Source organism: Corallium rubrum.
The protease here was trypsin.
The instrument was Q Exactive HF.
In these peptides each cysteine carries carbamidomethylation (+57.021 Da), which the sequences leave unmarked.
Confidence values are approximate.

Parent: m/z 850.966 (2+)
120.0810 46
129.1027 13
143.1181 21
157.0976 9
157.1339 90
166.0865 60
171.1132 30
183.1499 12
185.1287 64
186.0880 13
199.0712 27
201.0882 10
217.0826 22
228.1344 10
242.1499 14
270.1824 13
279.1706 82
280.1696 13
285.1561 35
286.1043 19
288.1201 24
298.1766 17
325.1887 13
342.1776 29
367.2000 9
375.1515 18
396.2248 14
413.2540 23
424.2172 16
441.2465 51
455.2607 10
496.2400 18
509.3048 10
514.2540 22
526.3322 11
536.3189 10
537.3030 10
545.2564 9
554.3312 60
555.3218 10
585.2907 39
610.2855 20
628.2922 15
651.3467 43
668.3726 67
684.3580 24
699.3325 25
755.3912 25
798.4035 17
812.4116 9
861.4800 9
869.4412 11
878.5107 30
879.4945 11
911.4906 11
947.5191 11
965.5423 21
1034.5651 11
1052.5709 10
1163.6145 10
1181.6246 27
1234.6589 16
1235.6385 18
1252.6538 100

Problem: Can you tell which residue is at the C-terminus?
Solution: F, that is, phenylalanine.

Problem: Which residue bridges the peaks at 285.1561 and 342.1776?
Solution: The match is glycine (G): gap 57.0215, residue mass 57.0215.

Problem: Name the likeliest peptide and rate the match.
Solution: VGQGVINPLSSEAVALF (prob. 0.99)

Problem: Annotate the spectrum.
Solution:
m/z 120.0810: imm(F)
m/z 129.1027: a2
m/z 143.1181: int(AV-CO)
m/z 157.0976: b2
m/z 157.1339: int(AL-CO)
m/z 166.0865: y1
m/z 171.1132: int(AV)
m/z 185.1287: int(AL)
m/z 186.0880: int(GQ)
m/z 199.0712: int(SE-H2O)
m/z 201.0882: int(EA)
m/z 217.0826: int(SE)
m/z 228.1344: int(IN)
m/z 242.1499: int(AVA)
m/z 270.1824: int(GVI)
m/z 279.1706: y2
m/z 285.1561: b3
m/z 288.1201: int(SEA)
m/z 298.1766: int(PLS)
m/z 325.1887: int(INP)
m/z 342.1776: b4
m/z 375.1515: int(SSEA)
m/z 413.2540: a5
m/z 424.2172: b5-NH3
m/z 441.2465: b5
m/z 514.2540: int(PLSSE)
m/z 526.3322: a6
m/z 536.3189: b6-H2O
m/z 537.3030: b6-NH3
m/z 554.3312: b6
m/z 585.2907: int(PLSSEA)
m/z 651.3467: b7-NH3
m/z 668.3726: b7
m/z 861.4800: b9-NH3
m/z 878.5107: b9
m/z 965.5423: b10
m/z 1034.5651: b11-H2O
m/z 1052.5709: b11
m/z 1163.6145: b12-H2O
m/z 1181.6246: b12
m/z 1235.6385: b13-NH3
m/z 1252.6538: b13

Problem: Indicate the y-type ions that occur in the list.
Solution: y1 and y2.